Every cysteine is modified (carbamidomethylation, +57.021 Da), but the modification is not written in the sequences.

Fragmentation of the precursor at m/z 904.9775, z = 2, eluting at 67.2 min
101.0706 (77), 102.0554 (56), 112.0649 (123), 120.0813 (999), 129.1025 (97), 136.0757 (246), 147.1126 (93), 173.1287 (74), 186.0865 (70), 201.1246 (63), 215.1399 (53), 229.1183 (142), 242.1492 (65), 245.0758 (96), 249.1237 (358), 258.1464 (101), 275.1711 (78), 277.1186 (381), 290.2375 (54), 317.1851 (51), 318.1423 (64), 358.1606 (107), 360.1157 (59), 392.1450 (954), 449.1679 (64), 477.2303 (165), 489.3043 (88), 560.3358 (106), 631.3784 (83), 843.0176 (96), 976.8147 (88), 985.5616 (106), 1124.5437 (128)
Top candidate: FEDLLGQEFVAATLQK
Reliability: 0.90
Close rivals: none
Calculated mass: 1807.9356 Da; Precursor error: +2.7 ppm; Bonds covered: 7 of 15; Protein: DNA polymerase III subunit gamma/tau (dnaX, S5ZSG9); Position in protein: 15-30; Precursor neutral mass: 1807.940 Da; Residues whose order the peaks leave open: F1-E2, L4-V10, T13-L14
Fragment ions: 120.0813 [F immonium], 392.1450 [b(3)], 277.1186 [b(2)], 249.1237 [a(2)], 229.1183 [internal-DL], 358.1606 [internal-EDL], 560.3358 [y(5)], 258.1464 [y(2)-NH3], 129.1025 [y(1)-H2O], 245.0758 [internal-ED], 147.1126 [y(1)], 489.3043 [y(4)], 631.3784 [y(6)], 275.1711 [y(2)], 101.0706 [Q immonium], 186.0865 [internal-GQ], 242.1492 [internal-LQ], 201.1246 [internal-DL-CO], 102.0554 [E immonium], 215.1399 [internal-TL]

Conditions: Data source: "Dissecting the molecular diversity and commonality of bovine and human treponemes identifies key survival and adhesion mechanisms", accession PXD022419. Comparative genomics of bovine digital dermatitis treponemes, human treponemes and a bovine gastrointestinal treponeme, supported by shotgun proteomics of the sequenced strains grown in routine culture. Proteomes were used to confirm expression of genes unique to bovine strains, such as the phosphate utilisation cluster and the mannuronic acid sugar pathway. The sample: organism: Treponema pedis; material: cell pellet. Cleaved with trypsin. The instrument was Q Exactive.